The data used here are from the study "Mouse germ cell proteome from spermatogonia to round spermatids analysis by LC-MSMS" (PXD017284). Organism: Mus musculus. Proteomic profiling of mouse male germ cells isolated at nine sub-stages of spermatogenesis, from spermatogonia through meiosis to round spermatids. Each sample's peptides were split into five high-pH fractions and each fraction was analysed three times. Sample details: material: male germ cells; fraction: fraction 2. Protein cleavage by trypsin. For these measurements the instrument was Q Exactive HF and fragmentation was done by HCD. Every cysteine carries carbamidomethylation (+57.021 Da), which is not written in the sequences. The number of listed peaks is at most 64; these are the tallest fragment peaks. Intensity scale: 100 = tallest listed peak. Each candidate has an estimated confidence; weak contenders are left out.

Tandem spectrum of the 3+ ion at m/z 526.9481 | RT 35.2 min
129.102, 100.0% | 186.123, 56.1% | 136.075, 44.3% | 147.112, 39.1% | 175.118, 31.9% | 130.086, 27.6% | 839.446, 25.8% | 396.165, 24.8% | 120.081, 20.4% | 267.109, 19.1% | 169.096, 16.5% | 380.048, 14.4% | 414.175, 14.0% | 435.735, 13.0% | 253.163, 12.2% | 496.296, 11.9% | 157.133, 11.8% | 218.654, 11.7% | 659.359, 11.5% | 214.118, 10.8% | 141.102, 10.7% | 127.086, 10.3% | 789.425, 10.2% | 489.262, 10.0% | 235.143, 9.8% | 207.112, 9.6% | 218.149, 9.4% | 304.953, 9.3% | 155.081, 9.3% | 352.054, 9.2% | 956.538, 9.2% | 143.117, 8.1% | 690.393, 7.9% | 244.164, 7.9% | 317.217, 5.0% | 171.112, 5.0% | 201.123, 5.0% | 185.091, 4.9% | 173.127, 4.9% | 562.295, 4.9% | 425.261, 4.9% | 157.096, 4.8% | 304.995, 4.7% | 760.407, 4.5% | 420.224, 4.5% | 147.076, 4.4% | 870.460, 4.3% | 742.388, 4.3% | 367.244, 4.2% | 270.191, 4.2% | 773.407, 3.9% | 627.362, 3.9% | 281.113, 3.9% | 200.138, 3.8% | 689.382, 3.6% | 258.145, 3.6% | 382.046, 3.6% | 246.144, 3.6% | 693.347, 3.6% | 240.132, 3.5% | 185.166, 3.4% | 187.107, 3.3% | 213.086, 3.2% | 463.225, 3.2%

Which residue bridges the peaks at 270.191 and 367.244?
The gap equals 97.053 and corresponds to proline (P), which has a residue mass of 97.053.

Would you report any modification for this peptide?
Modifications to report: none.

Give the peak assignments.
y1 +R = 175.12 | y3 +LH = 425.26 | y4 +A = 496.30 | y5 +Y = 659.36 | y6 +T = 760.41 | b2 +LR = 270.19 | b3 +P = 367.24 | b6 +PPE = 690.39 | b2-NH3 = 253.16 | b2-NH3^2 = 127.09 | immonium Y = 136.08

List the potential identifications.
LRPPPEETYALHR (firm)